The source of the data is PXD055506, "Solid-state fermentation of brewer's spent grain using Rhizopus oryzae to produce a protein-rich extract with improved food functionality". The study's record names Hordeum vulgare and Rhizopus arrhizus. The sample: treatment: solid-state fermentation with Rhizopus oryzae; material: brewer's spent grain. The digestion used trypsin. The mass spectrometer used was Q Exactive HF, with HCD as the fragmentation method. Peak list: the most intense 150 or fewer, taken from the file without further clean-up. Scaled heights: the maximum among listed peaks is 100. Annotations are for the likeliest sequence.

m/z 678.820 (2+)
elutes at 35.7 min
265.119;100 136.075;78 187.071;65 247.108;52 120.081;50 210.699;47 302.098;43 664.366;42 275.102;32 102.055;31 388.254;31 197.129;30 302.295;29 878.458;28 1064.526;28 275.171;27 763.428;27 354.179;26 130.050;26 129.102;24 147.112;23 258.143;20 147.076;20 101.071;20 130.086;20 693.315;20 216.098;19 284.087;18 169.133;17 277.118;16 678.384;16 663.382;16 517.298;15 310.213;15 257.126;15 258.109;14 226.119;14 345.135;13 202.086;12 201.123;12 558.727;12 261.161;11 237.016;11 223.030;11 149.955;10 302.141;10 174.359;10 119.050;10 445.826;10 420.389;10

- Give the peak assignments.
  y1 +K = 147.112, y2 +Q = 275.171, y3 +L = 388.254, y4 +E = 517.298, y5 +F = 664.366, y6 +V = 763.428, y7 +D = 878.458, y9 +GE = 1064.526, y1-H2O = 129.102, y1-NH3 = 130.086, y2-NH3 = 258.143, b2-H2O = 275.102, a1 = 102.055, a2 = 265.119, int. GE = 187.071, int. FE = 277.118, int. GED-H2O = 284.087, int. GED = 302.098, immonium Q = 101.071, immonium F = 120.081, immonium Y = 136.075

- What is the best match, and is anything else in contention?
  - EYGEDVFELQK (99%)

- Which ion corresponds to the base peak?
  The signal at m/z 265.119 is annotated a2: the first 2 residues (EY), charge 1+, minus CO.

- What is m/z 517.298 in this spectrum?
  mz=517.298; ion=y4; description=the last 4 residues (ELQK), charge 1+

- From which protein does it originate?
  adenine phosphoribosyltransferase (G6F64_009453, A0A9P6X2Y0, Rhizopus oryzae), residues 104 to 114 (not unique: other genes encoding it, 1).